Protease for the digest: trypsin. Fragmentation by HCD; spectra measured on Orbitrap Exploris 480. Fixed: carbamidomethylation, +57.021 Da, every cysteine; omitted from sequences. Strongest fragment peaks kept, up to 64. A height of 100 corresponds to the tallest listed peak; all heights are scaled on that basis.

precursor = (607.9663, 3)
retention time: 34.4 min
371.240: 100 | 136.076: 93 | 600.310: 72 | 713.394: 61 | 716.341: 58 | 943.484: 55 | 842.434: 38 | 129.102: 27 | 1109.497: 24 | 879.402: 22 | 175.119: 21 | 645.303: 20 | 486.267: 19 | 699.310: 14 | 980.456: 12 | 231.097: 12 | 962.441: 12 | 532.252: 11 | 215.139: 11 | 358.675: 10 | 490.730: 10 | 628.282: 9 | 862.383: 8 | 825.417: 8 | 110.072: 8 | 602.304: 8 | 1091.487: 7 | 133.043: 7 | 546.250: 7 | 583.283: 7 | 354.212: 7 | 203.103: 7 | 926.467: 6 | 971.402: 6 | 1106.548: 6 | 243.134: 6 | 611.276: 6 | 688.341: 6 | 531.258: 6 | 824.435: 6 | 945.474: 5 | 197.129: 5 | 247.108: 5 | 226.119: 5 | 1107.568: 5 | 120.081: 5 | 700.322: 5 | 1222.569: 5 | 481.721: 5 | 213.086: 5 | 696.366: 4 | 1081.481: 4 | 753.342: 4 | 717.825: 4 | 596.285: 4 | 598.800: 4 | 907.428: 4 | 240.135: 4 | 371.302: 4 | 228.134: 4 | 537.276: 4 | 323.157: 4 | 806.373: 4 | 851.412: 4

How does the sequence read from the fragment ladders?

The precursor at m/z 607.9663, charge 3+, has a neutral mass of 1820.877 Da.

y series, C-terminal end first, starting from the mass of water plus a proton (19.018):
y1 175.119: +156.101 = R
y3 371.240: +196.121 = a gap that may be P + V (this step gives no order)
y4 486.267: +115.027 = D
y5 600.310: +114.043 = N
y6 713.394: +113.084 = L/I
y7 842.434: +129.040 = E
y8 943.484: +101.050 = T
y9 1106.548: +163.064 = Y
Interval from the last y ion to the full peptide (MH+): 715.34 = a gap, left open

We read the b series from the N-terminus, starting from a proton (1.007):
b 531.258: +530.251 = a gap, left open
b 645.303: +114.045 = N
b 716.341: +71.038 = A
b 879.402: +163.061 = Y
b 980.456: +101.054 = T
b 1109.497: +129.041 = E
b 1222.569: +113.072 = L/I

Combined: (530.251 Da)NAYTELND(196.121 Da)R. These steps give only the mass of each gap. Mass does not tell L from I, so L stands for either.

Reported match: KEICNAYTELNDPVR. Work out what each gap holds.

KEIC[+57.0215] accounts for the 530.251 gap (calc. 530.252).
PV accounts for the 196.121 gap (calc. 196.121).
The peptide's calculated mass is 1820.873 Da.

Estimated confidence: firm, 99%
Interpreted peaks: y1+ 175.119 | y3+ 371.240 | y4+ 486.267 | y5+ 600.310 | y6+ 713.394 | y7+ 842.434 | y8+ 943.484 | y9+ 1106.548 | b4+ 531.258 | b5+ 645.303 | b5++ 323.157 | b6+ 716.341 | b6++ 358.675 | b7+ 879.402 | b8+ 980.456 | b8++ 490.730 | b9+ 1109.497 | b10+ 1222.569 | y3-NH3+ 354.212 | y5-NH3+ 583.283 | y6-NH3+ 696.366 | y7-NH3+ 825.417 | b2-H2O+ 240.135 | b5-NH3+ 628.282 | b6-NH3+ 699.310 | b7-NH3+ 862.383 | b8-H2O+ 962.441 | b8-H2O++ 481.721 | b9-H2O+ 1091.487 | b9-H2O++ 546.250 | a6+ 688.341 | a7+ 851.412 | internal PV 197.129 | internal TE-CO 203.103 | internal DP 213.086 | internal EI-CO 215.139 | internal LN 228.134 | internal TE 231.097 | internal EI 243.134 | immonium C(cam) 133.043 | immonium Y 136.076